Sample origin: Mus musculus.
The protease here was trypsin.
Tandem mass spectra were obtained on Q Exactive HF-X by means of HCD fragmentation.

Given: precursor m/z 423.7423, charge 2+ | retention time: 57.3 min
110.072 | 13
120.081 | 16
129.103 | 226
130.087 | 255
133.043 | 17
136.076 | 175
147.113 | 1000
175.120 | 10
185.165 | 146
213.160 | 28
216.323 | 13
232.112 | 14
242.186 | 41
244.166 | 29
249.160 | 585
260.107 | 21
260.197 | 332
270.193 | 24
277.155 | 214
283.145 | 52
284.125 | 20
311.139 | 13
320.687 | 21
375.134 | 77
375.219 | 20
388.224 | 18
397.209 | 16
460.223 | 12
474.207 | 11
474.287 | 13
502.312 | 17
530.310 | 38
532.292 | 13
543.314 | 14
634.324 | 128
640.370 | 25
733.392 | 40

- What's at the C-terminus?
  The residue is lysine (K).

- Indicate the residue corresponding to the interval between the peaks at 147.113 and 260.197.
  The interval measures 113.084 and matches leucine or isoleucine (L/I), residue mass 113.084.

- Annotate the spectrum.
  y1 +K 147.113 | y2 +I 260.197 | y5 +C(cam)VD 634.324 | y6 +V 733.392 | b2 +LV 213.160 | y1-H2O 129.103 | y1-NH3 130.087 | y2-H2O 242.186 | a2 185.165 | internal VC(cam)-CO 232.112 | internal VC(cam) 260.107 | internal C(cam)VD 375.134 | immonium C(cam) 133.043

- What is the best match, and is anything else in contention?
  LVC(cam)VDIK, probability 0.99